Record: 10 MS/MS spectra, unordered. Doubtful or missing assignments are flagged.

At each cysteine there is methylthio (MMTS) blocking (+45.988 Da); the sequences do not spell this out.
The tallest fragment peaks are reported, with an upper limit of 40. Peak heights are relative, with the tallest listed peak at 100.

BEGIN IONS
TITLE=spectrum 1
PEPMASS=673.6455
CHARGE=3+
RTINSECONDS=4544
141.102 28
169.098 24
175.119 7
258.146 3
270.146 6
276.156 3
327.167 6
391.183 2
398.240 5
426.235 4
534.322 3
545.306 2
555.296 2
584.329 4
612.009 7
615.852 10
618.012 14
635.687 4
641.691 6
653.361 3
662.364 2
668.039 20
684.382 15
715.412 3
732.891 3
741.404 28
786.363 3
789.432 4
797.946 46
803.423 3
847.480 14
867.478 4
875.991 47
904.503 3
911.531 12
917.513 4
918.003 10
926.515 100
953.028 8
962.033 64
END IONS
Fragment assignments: 276.156 = y2 +EK, 391.183 = y3 +N[Deamidated], 803.423 = y7, 786.363 = b7, 258.146 = y2-H2O, 169.098 = b2-NH3
Ranked matches:
1. GKEEDNLPSMDALDIN[Deamidated]EK [0.40]
2. something else [0.60]
Measured neutral mass: 2017.915 Da

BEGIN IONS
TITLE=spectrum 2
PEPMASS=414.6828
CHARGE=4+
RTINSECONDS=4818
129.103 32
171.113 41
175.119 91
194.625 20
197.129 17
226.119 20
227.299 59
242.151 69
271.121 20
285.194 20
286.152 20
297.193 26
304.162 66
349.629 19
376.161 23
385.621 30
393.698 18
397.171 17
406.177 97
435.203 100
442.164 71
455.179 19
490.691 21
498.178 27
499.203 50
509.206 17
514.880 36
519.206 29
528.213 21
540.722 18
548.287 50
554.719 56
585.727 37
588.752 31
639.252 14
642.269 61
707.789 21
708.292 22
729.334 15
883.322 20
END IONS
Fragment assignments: 175.119 = y1 +R, 304.162 = y2 +E, 435.203 = y3 +M, 548.287 = y4 +L, 528.213 = y8++, 585.727 = y9++ +D, 642.269 = y10++ +L, 707.789 = y11++ +M, 171.113 = b2 +LG, 242.151 = b3 +A, 883.322 = b8, 286.152 = y2-H2O, 455.179 = y7-NH3++, 519.206 = y8-H2O++, 226.119 = int PQ, 708.292 = y11++ isotope
Ranked matches:
1. LGAMLDEDPQLMER with a calcium ion in place of two protons (+37.947 Da) (unlocalised) [0.90]
Source protein: Phragmoplastin DRP1C (DRP1C, Q8LF21)
Measured neutral mass: 1654.702 Da

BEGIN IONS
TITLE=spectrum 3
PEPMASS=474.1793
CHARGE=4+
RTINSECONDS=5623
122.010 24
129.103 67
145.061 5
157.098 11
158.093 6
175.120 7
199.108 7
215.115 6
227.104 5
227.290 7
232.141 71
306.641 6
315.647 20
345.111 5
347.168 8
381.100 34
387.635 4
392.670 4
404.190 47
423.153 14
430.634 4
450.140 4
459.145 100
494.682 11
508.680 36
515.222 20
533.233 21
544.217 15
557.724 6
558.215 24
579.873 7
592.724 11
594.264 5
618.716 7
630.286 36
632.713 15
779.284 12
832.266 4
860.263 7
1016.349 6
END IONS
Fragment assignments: 175.120 = y1 +R, 232.141 = y2 +G, 347.168 = y3 +D, 404.190 = y4 +G, 533.233 = y5 +E, 630.286 = y6 +P, 315.647 = y6++, 779.284 = y7 +C, 157.098 = b2 +GV, 158.093 = y1-NH3, 215.115 = y2-NH3, 515.222 = y5-H2O, 306.641 = y6-H2O++, 129.103 = a2, 145.061 = int SG, 199.108 = int PE-CO, 227.104 = int PE
Ranked matches:
1. GVSGSCNIDVVCPEGDGR with a potassium ion in place of a proton (+37.956 Da); the site is not settled [0.90]
Source protein: Protease 1 (P15636)
Measured neutral mass: 1892.688 Da

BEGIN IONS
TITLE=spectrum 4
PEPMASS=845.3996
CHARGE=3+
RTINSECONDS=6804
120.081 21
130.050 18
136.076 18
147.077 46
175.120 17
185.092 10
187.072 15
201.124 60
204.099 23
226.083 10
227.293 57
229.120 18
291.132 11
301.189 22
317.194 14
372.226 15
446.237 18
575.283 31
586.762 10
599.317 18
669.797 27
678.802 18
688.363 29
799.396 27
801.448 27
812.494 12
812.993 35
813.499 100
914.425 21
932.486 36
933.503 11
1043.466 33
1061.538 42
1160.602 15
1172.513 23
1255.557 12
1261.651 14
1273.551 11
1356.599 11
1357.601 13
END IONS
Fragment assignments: 175.120 = y1 +R, 317.194 = y3 +AA, 446.237 = y4 +E, 575.283 = y5 +E, 688.363 = y6 +L, 801.448 = y7 +I, 932.486 = y8 +M, 1061.538 = y9 +E, 1160.602 = y10 +V, 1261.651 = y11 +T, 599.317 = b5, 799.396 = b7 +AE, 914.425 = b8 +D, 1043.466 = b9 +E, 1172.513 = b10 +E, 586.762 = b10++, 1273.551 = b11 +T, 1255.557 = b11-H2O, 1356.599 = b12-H2O, 678.802 = b12-H2O++, 187.072 = int N[Deamidated]A, 201.124 = int TV, 229.120 = int VE, 1357.601 = b12-H2O isotope
Ranked matches:
1. RVEVN[Deamidated]AEDEETTVEMILEEAAR [0.90]
Measured neutral mass: 2533.177 Da

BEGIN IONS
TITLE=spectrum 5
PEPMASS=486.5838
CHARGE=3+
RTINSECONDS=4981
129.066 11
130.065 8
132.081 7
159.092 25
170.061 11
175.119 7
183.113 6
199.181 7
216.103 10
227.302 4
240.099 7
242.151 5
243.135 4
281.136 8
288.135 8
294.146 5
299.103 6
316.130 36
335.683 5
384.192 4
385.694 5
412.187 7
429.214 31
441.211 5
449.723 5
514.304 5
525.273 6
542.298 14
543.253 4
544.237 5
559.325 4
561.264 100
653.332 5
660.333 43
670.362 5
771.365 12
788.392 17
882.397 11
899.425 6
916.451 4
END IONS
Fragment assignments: 175.119 = y1 +R, 561.264 = y5, 281.136 = y5++, 660.333 = y6 +V, 788.392 = y7 +Q, 916.451 = y8 +Q, 316.130 = b2 +WE, 429.214 = b3 +L, 542.298 = b4 +L, 670.362 = b5 +Q, 543.253 = y5-H2O, 544.237 = y5-NH3, 771.365 = y7-NH3, 385.694 = y7-H2O++, 899.425 = y8-NH3, 449.723 = y8-H2O++, 653.332 = b5-NH3, 288.135 = a2, 514.304 = a4, 242.151 = int LQ, 243.135 = int EL, 159.092 = immonium W
Ranked matches:
1. WELLQQVDT[Dehydrated]STR [0.25]
2. WELLQQVDTST[Dehydrated]R [0.25]
3. WELLQQVDTS[Dehydrated]TR [0.20]
4. WELLQQVD[Dehydrated]TSTR [0.15]
The fragments leave the site open.
Source protein: Keratin, type II cytoskeletal 1 (KRT1, P04264)
Measured neutral mass: 1456.730 Da

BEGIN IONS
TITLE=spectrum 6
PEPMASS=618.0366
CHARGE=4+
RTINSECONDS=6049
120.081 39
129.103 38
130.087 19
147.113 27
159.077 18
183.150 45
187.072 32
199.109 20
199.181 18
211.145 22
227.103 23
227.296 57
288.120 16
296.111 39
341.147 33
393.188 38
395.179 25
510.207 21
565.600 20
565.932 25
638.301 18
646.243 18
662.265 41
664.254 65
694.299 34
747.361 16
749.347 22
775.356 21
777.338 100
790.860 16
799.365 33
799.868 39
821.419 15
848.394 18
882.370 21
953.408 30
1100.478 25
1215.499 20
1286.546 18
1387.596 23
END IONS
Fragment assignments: 147.113 = y1 +K, 296.111 = y2 +C, 395.179 = y3 +V, 510.207 = y4 +D, 638.301 = y5 +K, 882.370 = y7 +ED, 953.408 = y8 +A, 1100.478 = y9 +F, 1215.499 = y10 +D, 1286.546 = y11 +A, 1387.596 = y12 +T, 694.299 = y12++, 799.365 = y14++ +PL, 565.600 = y15+++ +P, 187.072 = b2 +DA, 775.356 = b7, 129.103 = y1-H2O, 130.087 = y1-NH3, 790.860 = y14-NH3++, 159.077 = a2, 183.150 = int IP-CO, 211.145 = int IP, 288.120 = int TAD, 120.081 = immonium F, 565.932 = y15+++ isotope, 799.868 = y14++ isotope
Ranked matches:
1. DAIPENLPPLTADFAEDKDVCK and a sodium ion in place of a proton (+21.982 Da), position not fixed by the fragments [0.90]
Source protein: Albumin (ALB, P02769)
Measured neutral mass: 2468.117 Da

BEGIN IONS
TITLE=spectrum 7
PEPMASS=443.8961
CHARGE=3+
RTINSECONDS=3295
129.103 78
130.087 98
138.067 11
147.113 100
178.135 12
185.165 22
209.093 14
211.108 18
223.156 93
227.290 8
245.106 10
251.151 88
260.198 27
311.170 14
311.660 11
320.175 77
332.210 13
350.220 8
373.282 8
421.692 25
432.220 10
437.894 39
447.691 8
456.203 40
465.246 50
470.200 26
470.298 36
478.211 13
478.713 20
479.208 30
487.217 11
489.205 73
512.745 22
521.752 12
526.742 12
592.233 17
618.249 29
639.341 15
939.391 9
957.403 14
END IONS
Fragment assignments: 147.113 = y1 +K, 260.198 = y2 +I, 373.282 = y3 +L, 251.151 = b2 +HL, 350.220 = b3 +V, 489.205 = b4 +D[Cation:Al], 245.106 = b4++, 618.249 = b5 +E, 957.403 = b8 +PQN, 479.208 = b8++, 129.103 = y1-H2O, 130.087 = y1-NH3, 470.298 = y4-NH3, 332.210 = b3-H2O, 939.391 = b8-H2O, 470.200 = b8-H2O++, 526.742 = b9-H2O++, 223.156 = a2, 437.894 = precursor-H2O+++
Ranked matches:
1. HLVDEPQNLIK and an aluminium ion in place of three protons (+23.958 Da), position not fixed by the fragments [0.90]
Source protein: Albumin (ALB, P02769)
Measured neutral mass: 1328.666 Da

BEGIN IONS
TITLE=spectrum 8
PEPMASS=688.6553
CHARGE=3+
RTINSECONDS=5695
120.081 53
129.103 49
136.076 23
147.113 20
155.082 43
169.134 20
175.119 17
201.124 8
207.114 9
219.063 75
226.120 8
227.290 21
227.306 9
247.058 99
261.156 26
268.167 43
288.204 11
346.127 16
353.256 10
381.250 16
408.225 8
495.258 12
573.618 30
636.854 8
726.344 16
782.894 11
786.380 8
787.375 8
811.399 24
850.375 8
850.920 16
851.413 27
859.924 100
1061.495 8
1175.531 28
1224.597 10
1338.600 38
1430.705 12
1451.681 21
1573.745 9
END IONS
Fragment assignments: 147.113 = y1 +K, 261.156 = y2 +N, 408.225 = y3 +F, 495.258 = y4 +S, 1061.495 = y9, 1175.531 = y10 +N, 1338.600 = y11 +Y, 1451.681 = y12 +L, 726.344 = y12++, 782.894 = y13++ +I, 811.399 = y14++ +G, 859.924 = y15++ +P, 573.618 = y15+++, 247.058 = b2 +CP, 346.127 = b3 +V, 129.103 = y1-H2O, 850.920 = y15-H2O++, 851.413 = y15-NH3++, 219.063 = a2, 155.082 = int PG, 201.124 = int TV, 268.167 = int PGI, 381.250 = int PGIL, 120.081 = immonium F, 136.076 = immonium Y
Ranked matches:
1. CPVPGILYNTNTVESFNK plus a sodium ion in place of a proton (+21.982 Da), site not determined [0.90]
Measured neutral mass: 2062.944 Da

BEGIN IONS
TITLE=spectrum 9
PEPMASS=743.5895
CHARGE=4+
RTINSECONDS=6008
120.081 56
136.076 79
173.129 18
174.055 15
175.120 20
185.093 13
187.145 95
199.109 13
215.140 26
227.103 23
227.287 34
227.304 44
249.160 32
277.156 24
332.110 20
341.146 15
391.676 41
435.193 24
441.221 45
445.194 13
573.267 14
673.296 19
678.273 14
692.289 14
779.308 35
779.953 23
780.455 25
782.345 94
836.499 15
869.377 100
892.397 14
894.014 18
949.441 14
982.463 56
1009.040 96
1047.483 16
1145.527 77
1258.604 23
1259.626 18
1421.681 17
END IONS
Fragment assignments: 175.120 = y1 +R, 441.221 = y3 +HE, 782.345 = y6 +PED, 391.676 = y6++, 869.377 = y7 +S, 435.193 = y7++, 982.463 = y8 +L, 1145.527 = y9 +Y, 573.267 = y9++, 1258.604 = y10 +I, 1421.681 = y11 +Y, 1047.483 = y17++, 678.273 = b6, 185.093 = int SP, 199.109 = int PE-CO, 227.103 = int PE, 249.160 = int YI-CO, 277.156 = int YI, 332.110 = int SDE, 341.146 = int PEN, 445.194 = int SDEI, 673.296 = int PENGFQ, 120.081 = immonium F, 136.076 = immonium Y
Ranked matches:
1. VGW[Trp->Kynurenin]SDEISPENGFQYIYLSPEDHER [0.35]
2. something else [0.65]
Measured neutral mass: 2970.329 Da

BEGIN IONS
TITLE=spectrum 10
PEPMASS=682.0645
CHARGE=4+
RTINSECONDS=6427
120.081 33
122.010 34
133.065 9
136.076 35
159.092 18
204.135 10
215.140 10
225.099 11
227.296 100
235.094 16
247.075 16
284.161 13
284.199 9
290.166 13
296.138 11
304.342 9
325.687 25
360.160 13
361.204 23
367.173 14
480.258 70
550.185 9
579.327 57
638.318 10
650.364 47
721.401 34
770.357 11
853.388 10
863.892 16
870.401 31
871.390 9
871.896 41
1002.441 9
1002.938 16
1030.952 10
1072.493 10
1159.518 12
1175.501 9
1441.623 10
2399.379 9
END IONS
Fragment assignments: 204.135 = y2 +GK, 1072.493 = y9, 1159.518 = y10 +S, 1441.623 = y12 +EH[Oxidation], 871.896 = y15++ +STI, 1002.938 = y17++ +CI, 225.099 = b2 +HS, 296.138 = b3 +A, 367.173 = b4 +A, 480.258 = b5 +L, 579.327 = b6 +V, 290.166 = b6++, 650.364 = b7 +A, 325.687 = b7++, 721.401 = b8 +A, 361.204 = b8++, 870.401 = b9 +C, 215.140 = int TI, 284.199 = int ALV, 159.092 = immonium W
Ranked matches:
1. HSAALVAACISTIEH[Oxidation]STWNESNHGK [0.65]
2. something else [0.35]
Measured neutral mass: 2724.229 Da

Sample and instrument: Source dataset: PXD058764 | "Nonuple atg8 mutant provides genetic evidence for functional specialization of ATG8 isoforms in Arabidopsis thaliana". Species sampled: Arabidopsis thaliana. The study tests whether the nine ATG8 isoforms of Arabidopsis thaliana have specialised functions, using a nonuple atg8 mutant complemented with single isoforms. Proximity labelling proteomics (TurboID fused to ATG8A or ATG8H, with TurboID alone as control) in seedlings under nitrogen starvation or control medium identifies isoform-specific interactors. Experimental condition: strain: Col-0; material: seedlings, 7-day-old; extract: streptavidin pull-down of biotinylated proteins, on-bead trypsin digest. Proteins were digested with trypsin. Mass spectrometer Orbitrap Exploris 480, fragmentation HCD.